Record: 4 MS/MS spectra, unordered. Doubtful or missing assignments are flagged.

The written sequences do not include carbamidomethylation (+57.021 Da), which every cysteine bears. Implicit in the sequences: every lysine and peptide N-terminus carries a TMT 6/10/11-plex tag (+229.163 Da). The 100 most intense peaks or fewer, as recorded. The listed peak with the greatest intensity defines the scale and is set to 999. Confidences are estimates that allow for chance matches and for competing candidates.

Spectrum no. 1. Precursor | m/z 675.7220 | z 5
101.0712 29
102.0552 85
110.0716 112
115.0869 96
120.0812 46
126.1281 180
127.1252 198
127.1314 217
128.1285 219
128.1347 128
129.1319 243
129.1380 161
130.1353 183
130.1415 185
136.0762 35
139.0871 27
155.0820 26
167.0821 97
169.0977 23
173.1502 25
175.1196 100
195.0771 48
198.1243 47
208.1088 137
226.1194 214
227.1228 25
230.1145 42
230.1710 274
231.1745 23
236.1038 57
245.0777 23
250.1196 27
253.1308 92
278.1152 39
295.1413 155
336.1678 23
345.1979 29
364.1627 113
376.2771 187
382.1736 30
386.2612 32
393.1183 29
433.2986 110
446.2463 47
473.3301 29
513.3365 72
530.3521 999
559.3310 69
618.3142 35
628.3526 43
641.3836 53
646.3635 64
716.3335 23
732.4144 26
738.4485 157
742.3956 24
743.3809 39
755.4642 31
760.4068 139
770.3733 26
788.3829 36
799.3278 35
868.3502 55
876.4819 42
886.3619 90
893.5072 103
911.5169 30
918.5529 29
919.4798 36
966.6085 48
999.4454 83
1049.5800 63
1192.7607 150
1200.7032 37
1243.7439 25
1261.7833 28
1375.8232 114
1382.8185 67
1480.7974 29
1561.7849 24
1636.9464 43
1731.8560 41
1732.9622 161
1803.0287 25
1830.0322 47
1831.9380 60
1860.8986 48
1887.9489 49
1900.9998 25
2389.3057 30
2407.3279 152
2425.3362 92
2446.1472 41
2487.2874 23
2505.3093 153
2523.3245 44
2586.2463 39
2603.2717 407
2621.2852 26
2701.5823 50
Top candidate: DTLSNPQS(+79.97)PQPS(+79.97)PYNS(+79.97)PKPQHK
Reliability: 95%
Protein's organism: Homo sapiens
Fragment assignments:
- y(1), 376.2771
- y(2), 513.3365
- y(4), 738.4485
- y(6), 1192.7607
- b(1), 345.1979
- b(2), 446.2463
- b(3), 559.3310
- b(4), 646.3635
- b(5), 760.4068
- y(7)-H3PO4, 1261.7833
- y(8)-H3PO4, 1375.8232
- b(4)-H2O, 628.3526
- b(5)-H2O, 742.3956
- b(5)-NH3, 743.3809
- a(5), 732.4144
- immonium Q, 101.0712
- immonium H, 110.0716
- immonium Y, 136.0762
- cleaved tag, 230.1710
- reporter, 126.1281
- reporter, 127.1252
- reporter, 127.1314
- reporter, 128.1285
- reporter, 128.1347
- reporter, 129.1319
- reporter, 129.1380
- reporter, 130.1353
- reporter, 130.1415
- cleaved tag isotope, 231.1745

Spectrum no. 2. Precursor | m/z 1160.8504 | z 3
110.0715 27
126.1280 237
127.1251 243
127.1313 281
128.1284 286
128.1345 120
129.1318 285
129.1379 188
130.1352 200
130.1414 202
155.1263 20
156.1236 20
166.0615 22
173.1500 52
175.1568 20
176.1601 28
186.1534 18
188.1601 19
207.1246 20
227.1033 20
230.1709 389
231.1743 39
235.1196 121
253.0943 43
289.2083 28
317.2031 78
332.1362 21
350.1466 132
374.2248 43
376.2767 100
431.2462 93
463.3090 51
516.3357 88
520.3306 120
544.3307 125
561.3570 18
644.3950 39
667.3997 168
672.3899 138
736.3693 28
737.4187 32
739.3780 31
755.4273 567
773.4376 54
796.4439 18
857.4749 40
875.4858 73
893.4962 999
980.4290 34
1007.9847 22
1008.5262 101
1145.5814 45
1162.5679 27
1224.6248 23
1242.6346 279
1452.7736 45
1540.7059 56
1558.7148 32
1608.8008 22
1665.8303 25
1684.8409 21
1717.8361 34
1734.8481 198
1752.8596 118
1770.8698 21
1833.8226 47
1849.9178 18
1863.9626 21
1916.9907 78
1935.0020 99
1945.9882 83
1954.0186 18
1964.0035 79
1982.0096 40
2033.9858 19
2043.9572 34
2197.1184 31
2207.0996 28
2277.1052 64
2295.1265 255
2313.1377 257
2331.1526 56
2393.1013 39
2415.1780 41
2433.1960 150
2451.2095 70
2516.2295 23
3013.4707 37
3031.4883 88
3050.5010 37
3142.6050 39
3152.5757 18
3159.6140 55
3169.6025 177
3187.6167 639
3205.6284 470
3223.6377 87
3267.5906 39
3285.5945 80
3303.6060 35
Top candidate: SGGLQT(+79.97)PECLS(+79.97)REGS(+79.97)PIPHDPEFGSK
Reliability: 50%
Could also be: none of these (prob. 50%)
Fragment assignments:
- y(1), 376.2767
- y(2), 463.3090
- y(3), 520.3306
- y(4), 667.3997
- y(5), 796.4439
- y(6), 893.4962
- y(7), 1008.5262
- y(8), 1145.5814
- y(9), 1242.6346
- y(11), 1452.7736
- b(1), 317.2031
- b(2), 374.2248
- b(3), 431.2462
- b(4), 544.3307
- b(5), 672.3899
- y(6)-H2O, 875.4858
- y(9)-H2O, 1224.6248
- y(15)-H3PO4, 1863.9626
- b(6)-H3PO4, 755.4273
- a(1), 289.2083
- a(4), 516.3357
- a(5), 644.3950
- PHD internal, 350.1466
- immonium H, 110.0715
- cleaved tag, 230.1709
- reporter, 126.1280
- reporter, 127.1251
- reporter, 127.1313
- reporter, 128.1284
- reporter, 128.1345
- reporter, 129.1318
- reporter, 129.1379
- reporter, 130.1352
- reporter, 130.1414
- cleaved tag isotope, 231.1743

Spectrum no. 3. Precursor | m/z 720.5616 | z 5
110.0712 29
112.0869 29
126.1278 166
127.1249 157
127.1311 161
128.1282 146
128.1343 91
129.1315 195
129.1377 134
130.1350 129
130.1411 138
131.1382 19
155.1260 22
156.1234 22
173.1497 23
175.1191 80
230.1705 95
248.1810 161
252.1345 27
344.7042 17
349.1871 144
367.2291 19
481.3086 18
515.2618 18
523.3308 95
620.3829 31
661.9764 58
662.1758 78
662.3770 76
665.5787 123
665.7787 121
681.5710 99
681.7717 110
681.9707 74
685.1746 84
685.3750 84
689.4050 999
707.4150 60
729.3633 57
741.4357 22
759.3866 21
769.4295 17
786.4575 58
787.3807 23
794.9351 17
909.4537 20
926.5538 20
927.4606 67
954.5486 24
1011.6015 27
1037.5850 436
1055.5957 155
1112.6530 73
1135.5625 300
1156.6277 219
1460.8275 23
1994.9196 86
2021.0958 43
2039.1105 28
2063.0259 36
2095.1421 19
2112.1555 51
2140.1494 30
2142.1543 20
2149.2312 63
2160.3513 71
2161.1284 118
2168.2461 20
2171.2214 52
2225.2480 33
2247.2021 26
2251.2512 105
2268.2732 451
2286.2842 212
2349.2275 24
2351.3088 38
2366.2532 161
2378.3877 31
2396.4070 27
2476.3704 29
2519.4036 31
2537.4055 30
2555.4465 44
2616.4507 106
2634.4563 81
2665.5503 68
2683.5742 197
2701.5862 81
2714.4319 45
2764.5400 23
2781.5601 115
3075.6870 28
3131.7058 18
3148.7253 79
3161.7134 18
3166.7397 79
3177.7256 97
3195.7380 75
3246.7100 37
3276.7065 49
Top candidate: none found

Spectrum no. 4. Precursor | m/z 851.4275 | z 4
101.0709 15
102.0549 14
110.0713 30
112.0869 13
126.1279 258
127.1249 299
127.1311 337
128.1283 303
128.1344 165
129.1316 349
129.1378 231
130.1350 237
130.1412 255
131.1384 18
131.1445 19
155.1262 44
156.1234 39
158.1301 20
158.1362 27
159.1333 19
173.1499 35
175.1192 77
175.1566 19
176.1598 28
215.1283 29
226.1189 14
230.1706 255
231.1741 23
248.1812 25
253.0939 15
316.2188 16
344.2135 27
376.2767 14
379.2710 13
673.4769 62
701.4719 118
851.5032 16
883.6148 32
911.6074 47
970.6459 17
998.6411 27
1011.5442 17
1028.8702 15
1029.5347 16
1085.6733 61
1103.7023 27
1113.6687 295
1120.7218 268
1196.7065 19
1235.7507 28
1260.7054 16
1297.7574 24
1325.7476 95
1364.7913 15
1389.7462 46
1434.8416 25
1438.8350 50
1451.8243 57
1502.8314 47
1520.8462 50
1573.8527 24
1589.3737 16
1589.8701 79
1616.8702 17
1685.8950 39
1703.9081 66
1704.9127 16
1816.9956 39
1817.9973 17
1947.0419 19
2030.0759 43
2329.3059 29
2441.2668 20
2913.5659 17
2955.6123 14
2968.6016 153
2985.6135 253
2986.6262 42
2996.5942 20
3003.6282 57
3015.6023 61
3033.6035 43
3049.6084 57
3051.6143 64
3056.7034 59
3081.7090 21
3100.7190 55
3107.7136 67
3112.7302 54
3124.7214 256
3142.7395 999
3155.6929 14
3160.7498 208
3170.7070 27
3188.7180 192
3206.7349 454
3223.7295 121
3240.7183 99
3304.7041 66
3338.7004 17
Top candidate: NKPLSDM(+15.99)ELNS(+79.97)S(+79.97)SEDSKGSKR as its M+1 isotope
Reliability: 95%
Protein's organism: Homo sapiens
Fragment assignments:
- y(1), 175.1192
- y(6), 1120.7218
- y(7), 1235.7507
- y(8), 1364.7913
- y(9), 1451.8243
- b(1), 344.2135
- b(2), 701.4719
- b(4), 911.6074
- b(5), 998.6411
- b(6), 1113.6687
- b(7), 1260.7054
- b(8), 1389.7462
- b(9), 1502.8314
- b(10), 1616.8702
- y(6)-NH3, 1103.7023
- y(10)-H3PO4, 1520.8462
- b(7)-CH4SO, 1196.7065
- b(8)-CH4SO, 1325.7476
- b(9)-CH4SO, 1438.8350
- b(11)-H3PO4, 1685.8950
- a(1), 316.2188
- a(2), 673.4769
- a(4), 883.6148
- a(5), 970.6459
- a(6), 1085.6733
- immonium E, 102.0549
- immonium R-NH3, 112.0869
- cleaved tag, 230.1706
- reporter, 126.1279
- reporter, 127.1249
- reporter, 127.1311
- reporter, 128.1283
- reporter, 128.1344
- reporter, 129.1316
- reporter, 129.1378
- reporter, 130.1350
- reporter, 130.1412
- reporter, 131.1384
- reporter, 131.1445
- cleaved tag isotope, 231.1741

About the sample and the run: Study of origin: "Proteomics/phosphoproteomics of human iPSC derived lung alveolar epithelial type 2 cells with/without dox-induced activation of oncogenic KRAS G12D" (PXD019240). Material from Homo sapiens was analysed. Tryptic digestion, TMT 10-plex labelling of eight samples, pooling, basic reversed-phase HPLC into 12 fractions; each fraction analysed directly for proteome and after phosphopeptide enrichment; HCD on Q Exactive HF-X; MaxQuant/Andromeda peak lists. Digestion protease: trypsin. These spectra were measured on Q Exactive HF-X. Note that fragments of known charge are reported as if singly charged.